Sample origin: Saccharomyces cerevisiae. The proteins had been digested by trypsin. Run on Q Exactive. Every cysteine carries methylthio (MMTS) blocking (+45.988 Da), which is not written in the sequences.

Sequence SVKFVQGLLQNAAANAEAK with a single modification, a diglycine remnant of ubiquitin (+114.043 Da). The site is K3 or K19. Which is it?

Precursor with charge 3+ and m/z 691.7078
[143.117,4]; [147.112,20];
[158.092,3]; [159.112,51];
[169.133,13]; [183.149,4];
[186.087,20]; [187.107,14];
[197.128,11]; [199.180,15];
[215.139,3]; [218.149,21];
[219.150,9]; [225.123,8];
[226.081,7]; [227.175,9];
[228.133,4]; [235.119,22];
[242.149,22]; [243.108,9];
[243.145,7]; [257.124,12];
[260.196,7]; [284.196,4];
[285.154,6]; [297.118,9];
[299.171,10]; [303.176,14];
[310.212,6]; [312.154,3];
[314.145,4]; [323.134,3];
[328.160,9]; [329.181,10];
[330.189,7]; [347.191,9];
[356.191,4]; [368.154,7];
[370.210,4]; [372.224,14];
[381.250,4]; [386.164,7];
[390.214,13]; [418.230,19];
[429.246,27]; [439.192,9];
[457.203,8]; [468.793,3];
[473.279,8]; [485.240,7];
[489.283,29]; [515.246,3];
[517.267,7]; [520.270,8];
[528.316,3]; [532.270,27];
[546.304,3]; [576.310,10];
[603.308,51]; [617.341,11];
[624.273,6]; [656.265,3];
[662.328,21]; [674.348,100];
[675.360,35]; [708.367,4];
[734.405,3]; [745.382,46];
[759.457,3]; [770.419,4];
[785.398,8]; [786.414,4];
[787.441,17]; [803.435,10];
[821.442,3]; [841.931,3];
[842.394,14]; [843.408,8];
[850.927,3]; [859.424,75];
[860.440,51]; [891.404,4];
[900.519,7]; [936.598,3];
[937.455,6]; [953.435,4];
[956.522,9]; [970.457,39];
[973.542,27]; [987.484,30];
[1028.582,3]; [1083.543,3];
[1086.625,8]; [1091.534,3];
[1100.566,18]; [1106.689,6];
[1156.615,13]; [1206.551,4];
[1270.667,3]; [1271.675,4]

The assignment to K3 agrees with y6 at 603.308, y7 at 674.348 and y8 at 745.382, while the assignment to K19 does not. The modified residue is K3: SVK[GG]FVQGLLQNAAANAEAK.

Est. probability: 90%
Marked peaks: y7 (674.348); y9 (859.424); a2 (159.112); y6 (603.308); y8 (745.382); y10-NH3 (970.457); y10 (987.484); internal VK[GG]F (489.283); b8 (973.542); b3 (429.246); y5 (532.270); internal LQ (242.149); y2 (218.149); internal QG (186.087); y1 (147.112); y4 (418.230); y11 (1100.566); internal LL-CO (199.180); y9-NH3 (842.394); b2 (187.107); internal K[GG]F (390.214); internal NAA (257.124); internal K[GG]FVQ (617.341); b6 (803.435); b4 (576.310); y3-H2O (329.181); internal QGL (299.171); internal LL (227.175); b8-NH3 (956.522); y3 (347.191); internal NAAA (328.160); internal QN (243.108); b9 (1086.625); internal ANAE (386.164); y10-H2O²⁺ (485.240); internal VQG (285.154); internal LQN (356.191); internal QNA (314.145); b6-NH3 (786.414); y13 isotope (1271.675); internal VQ (228.133); internal GLL (284.196); y5-NH3 (515.246); internal QG-CO (158.092); y11-NH3 (1083.543); y13 (1270.667)